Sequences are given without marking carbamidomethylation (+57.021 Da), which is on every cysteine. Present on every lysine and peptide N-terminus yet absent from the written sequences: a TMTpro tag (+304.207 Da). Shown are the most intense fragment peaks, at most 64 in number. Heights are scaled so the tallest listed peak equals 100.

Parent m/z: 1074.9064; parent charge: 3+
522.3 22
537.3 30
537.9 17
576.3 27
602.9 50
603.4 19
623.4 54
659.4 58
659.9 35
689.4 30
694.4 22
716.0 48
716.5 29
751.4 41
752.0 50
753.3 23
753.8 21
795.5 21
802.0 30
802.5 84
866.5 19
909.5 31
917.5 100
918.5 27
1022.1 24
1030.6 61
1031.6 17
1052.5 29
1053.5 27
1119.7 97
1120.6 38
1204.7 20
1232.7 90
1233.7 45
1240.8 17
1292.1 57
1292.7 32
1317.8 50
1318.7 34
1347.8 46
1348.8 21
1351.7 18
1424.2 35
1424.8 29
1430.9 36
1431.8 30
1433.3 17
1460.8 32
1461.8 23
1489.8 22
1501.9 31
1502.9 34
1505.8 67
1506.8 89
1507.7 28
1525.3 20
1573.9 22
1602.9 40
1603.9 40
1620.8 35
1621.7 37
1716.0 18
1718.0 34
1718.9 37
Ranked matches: {"LADGTVTELILATDPNLEGEATATYLAR": "high"}
PTMs: only the fixed ones | Formula: C135[13C]7H233N33[15N]2O49 | Monoisotopic mass: 3221.6992 Da | Error: -0.6 ppm | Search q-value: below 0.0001 | Species: Streptomyces formicae | Measured neutral mass: 3221.697 Da | Order not shown by the fragments: L1-L9, P15-E18, G19-E20, Y25-A27
Marked peaks: 522.3 [y4], 623.4 [y5], 694.4 [y6], 795.5 [y7], 866.5 [y8], 1052.5 [y10], 1505.8 [y14], 753.3 [y14^2], 1620.8 [y15], 1204.7 [b9], 1317.8 [b10], 1430.9 [b11], 1501.9 [b12], 1602.9 [b13], 1718.0 [b14], 1351.7 [b24^2], 1525.3 [b27^2], 576.3 [a3], 802.0 [y15-18^2 or b13^2], 1318.7 [b10+i], 1431.8 [b11+i], 1502.9 [b12+i], 1603.9 [b13+i], 1621.7 [y15+i], 1718.9 [b14+i]

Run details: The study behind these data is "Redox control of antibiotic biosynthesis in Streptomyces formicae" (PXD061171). The material is from Streptomyces formicae. Conditions of this sample: material: whole-cell biomass; medium: SFM agar; time: 5 days growth. Protease: trypsin. Instrument: Orbitrap Eclipse (fragmentation by CID). Fragments were measured at unit resolution, so match them within 0.5 m/z.